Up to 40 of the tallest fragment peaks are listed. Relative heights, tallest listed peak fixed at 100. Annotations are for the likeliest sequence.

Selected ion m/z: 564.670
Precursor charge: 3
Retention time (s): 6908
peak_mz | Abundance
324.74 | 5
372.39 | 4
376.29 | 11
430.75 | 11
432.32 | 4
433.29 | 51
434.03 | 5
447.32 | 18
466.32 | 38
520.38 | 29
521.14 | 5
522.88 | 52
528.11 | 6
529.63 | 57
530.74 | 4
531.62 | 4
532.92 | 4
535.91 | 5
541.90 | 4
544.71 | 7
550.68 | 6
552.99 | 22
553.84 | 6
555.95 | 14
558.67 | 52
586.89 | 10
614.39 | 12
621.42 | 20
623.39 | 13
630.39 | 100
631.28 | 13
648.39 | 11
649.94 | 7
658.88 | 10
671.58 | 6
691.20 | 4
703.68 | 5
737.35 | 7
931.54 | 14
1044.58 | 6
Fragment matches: 376.29 y1 | 433.29 y2 | 520.38 y3 | 648.39 y4 | 324.74 y4++ | 430.75 b6++ | 1044.58 b8 | 522.88 b8++ | 586.89 b9++ | 630.39 b10++ | 658.88 b11++ | 614.39 b4-H2O | 621.42 b10-H2O++ | 649.94 b11-H2O++ | 466.32 y7++ or b7++ | 931.54 y7 or b7 | 558.67 precursor-H2O+++
Candidate sequences:
1) (+229.16)-STITEVALQSGK(+229.16), 99%
Chemical formula: C68[13C]8H132N16[15N]2O24; Theoretical neutral mass: 1690.9871 Da; Matched intensity: 66%; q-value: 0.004; Protein: Heme A synthase COX15 (Cox15, Q8BJ03); Residues: 47-58; Organism: Mus musculus; Precursor neutral mass: 1690.988 Da; Cleavage: one end was not made by the enzyme

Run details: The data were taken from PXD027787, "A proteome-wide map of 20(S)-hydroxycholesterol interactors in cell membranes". Species sampled: Mus musculus. The protein sample was treated with trypsin for digestion. The method of fragmentation was CID. MS2 resolution: low (0.5 m/z tolerance).